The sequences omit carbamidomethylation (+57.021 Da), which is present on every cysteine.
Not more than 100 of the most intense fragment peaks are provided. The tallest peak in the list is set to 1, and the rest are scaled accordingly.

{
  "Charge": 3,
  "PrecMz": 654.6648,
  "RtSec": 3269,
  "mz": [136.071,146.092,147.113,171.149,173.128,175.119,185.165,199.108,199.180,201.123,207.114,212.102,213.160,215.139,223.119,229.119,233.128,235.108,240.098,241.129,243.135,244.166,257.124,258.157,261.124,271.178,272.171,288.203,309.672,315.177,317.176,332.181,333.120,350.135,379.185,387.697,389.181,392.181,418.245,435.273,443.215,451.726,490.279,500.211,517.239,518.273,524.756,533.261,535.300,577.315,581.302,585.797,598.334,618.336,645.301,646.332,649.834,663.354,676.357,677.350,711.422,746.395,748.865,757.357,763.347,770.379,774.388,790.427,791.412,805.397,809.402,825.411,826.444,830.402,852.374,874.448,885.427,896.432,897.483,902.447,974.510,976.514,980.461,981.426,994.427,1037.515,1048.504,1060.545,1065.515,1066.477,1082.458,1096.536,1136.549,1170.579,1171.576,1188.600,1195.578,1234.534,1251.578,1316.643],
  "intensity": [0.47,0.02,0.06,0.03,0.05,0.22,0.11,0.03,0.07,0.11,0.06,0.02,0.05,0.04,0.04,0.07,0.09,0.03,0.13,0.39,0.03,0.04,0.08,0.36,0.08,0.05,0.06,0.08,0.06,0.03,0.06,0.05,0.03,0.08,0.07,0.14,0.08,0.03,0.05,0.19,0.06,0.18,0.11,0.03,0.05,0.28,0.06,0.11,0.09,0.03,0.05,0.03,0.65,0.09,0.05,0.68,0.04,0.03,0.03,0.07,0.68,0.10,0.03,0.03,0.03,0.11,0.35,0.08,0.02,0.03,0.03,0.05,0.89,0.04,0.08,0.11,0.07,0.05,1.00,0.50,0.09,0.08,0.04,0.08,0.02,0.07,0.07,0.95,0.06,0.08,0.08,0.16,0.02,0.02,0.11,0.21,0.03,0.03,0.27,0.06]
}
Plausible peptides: {"TRPYQQQYADIYFLR": "almost certain"}
Elemental formula: C91H132N24O25 | Error: -3.6 ppm | Explained intensity: 76% | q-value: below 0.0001 | Taxon: Sordaria macrospora | Observed mass: 1960.973 Da | Residues whose order the peaks leave open: T1-R2, P3-Y4
Peak assignments: y1 (175.119); int(DI-CO) (201.123); int(YA-CO) (207.114); int(DI) (229.119); int(PY-CO) (233.128); int(YA) (235.108); b2-NH3 (241.129); int(QQ) (257.124); b2 (258.157); int(PY) (261.124); y2-NH3 (271.178); y2 (288.203); int(YAD) (350.135); b6-NH3 2+ (379.185); b6 2+ (387.697); int(PYQ) (389.181); int(DIY) (392.181); y3-NH3 (418.245); y3 (435.273); b7-NH3 2+ (443.215); b7 2+ (451.726); a4 (490.279); int(PYQQ) (517.239); b4 (518.273); b8 2+ (533.261); y4-NH3 (581.302); y9-H2O 2+ (585.797); y4 (598.334); a5 (618.336); int(PYQQQ) (645.301); b5 (646.332); y10-H2O 2+ (649.834); y5 (711.422); a6 (746.395); b6-NH3 (757.357); b6 (774.388); y6 (826.444); a7 (874.448); b7-NH3 (885.427); y7 (897.483); b7 (902.447); a8 (1037.515); y8 (1060.545); b8 (1065.515); b9 (1136.549); y9-H2O (1170.579); y9-NH3 (1171.576); y9 (1188.600); b10-NH3 (1234.534); b10 (1251.578)

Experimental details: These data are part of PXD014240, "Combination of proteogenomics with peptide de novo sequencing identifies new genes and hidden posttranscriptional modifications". Material from Sordaria macrospora was analysed. The sample: strain: R19027 (wild type); genotype: wild type; genome: PRJNA391581; material: mycelium; time: 7 days; medium: BMM liquid medium; method: trypsin digestion, pH 8. For digestion, trypsin was used.